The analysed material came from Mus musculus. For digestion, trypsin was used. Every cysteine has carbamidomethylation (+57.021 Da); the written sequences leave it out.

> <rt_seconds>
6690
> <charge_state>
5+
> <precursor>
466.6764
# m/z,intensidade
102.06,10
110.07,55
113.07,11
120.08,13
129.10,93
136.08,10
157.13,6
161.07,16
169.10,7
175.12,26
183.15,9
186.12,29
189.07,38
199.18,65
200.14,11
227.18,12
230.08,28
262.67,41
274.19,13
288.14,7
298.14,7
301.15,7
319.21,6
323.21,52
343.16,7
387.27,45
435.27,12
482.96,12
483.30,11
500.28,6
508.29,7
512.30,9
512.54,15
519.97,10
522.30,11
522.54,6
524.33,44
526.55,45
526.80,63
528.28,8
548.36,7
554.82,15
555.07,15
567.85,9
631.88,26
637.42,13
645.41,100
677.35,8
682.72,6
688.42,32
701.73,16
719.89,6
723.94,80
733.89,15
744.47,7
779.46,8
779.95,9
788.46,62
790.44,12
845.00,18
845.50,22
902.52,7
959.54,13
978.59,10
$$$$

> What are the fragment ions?
immonium E (102.06) | immonium H (110.07) | y1 (175.12) | internal GK (186.12) | a2 (199.18) | b2 (227.18) | internal DN (230.08) | y4(2+) (262.67) | y2 (274.19) | internal GKD (301.15) | y5(2+) (319.21) | internal DNL (343.16) | y3 (387.27) | y12(3+) (482.96) | y4 (524.33) | y9(2+) (567.85) | y10(2+) (631.88) | y5 (637.42) | y17(3+) (682.72) | y11(2+) (688.42) | y18(3+) (701.73) | y12(2+) (723.94) | y13-H2O(2+) (779.46) | y13-NH3(2+) (779.95) | y13(2+) (788.46) | b14(2+) (790.44) | y14(2+) (845.00) | y14(2+) 13C (845.50) | y16(2+) (959.54) | y8 (978.59)

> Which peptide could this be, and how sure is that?
IIGKDNLEALQRPMLLHLVR 0.99
Probably co-isolated: GMVPILFR (2+), giving b2 (189.07) | b3 (288.14) | y3 (435.27) | y4 (548.36) | y5 (645.41) | y6 (744.47)